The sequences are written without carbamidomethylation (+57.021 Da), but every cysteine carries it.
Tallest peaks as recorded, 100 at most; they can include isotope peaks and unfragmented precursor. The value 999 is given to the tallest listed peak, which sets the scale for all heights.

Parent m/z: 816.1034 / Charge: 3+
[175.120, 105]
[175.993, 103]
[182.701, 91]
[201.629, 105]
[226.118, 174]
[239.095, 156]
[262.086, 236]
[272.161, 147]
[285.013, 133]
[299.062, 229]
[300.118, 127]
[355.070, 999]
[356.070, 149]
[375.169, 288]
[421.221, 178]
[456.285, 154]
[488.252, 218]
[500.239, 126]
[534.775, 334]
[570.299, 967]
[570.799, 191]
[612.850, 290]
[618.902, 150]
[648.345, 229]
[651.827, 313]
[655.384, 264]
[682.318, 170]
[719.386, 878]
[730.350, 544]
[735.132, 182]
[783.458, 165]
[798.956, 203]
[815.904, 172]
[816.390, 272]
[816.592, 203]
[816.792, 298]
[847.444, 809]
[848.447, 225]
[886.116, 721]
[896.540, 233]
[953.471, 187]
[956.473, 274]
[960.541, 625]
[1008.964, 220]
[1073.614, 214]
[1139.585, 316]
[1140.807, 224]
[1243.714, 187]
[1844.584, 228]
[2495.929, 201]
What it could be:
1. NM[+15.9949]LLQNPQLAYALLQAQVVM[+15.9949]R (confidence 0.99)
Mods: oxidation on M2 and oxidation on M20 | Formula: C107H180N30O31S2 | Calculated mass: 2445.2872 Da | Intensity explained: 37% | Measured neutral mass: 2445.288 Da | Residues whose order the peaks leave open: N1-M2, Q5-N6, P7-A10, Y11-A12, Q17-V18, V19-M20
Fragment assignments: 175.120 is y1, 262.086 is b2, 375.169 is b3, 421.221 is y3, 488.252 is b4, 648.345 is y5, 655.384 is y6-CH4SO, 719.386 is y6, 730.350 is b6, 847.444 is y7, 848.447 is y7 iso1, 960.541 is y8, 1073.614 is y9, 1139.585 is b10, 1243.714 is y11-CH4SO

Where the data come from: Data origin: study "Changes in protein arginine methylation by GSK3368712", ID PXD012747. In terms of species, the sample is from Homo sapiens. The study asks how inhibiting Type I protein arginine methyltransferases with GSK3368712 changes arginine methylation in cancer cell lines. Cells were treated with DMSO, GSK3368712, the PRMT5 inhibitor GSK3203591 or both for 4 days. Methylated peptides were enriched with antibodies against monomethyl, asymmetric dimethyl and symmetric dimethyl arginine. The digestion used trypsin. The fragmentation method was HCD.